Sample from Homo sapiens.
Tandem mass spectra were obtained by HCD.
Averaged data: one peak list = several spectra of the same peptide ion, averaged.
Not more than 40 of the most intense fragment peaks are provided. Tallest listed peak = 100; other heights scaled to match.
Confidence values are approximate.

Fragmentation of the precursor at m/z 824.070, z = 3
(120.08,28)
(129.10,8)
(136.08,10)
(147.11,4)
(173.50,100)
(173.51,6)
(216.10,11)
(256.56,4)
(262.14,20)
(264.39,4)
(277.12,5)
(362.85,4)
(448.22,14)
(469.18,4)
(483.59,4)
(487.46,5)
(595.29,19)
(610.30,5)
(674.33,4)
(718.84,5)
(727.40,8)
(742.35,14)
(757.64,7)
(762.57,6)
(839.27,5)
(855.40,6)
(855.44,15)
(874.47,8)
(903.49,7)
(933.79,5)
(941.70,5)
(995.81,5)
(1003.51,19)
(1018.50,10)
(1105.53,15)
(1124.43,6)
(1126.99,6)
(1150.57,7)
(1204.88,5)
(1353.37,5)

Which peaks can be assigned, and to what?
147.11 = y1 +K | 262.14 = y2 +D | 448.22 = y3 +W | 595.29 = y4 +F | 742.35 = y5 +F | 855.44 = y6 +L | 1018.50 = y7 +Y | 1105.53 = y8 +S | 727.40 = b6 | 874.47 = b7 +F | 1003.51 = b8 +E | 1150.57 = b9 +F | 129.10 = y1-H2O | 216.10 = y3-NH3++ | 610.30 = b10-H2O++ | 674.33 = b11-H2O++ | 277.12 = internal EF | 120.08 = imm. F | 136.08 = imm. Y

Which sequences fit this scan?
1) KLNIEEFEFSQSYLFFWDK (confidence 0.99)

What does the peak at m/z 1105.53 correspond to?
The annotation at m/z 1105.53 is y8, which stands for the last 8 residues (SYLFFWDK), charge 1+.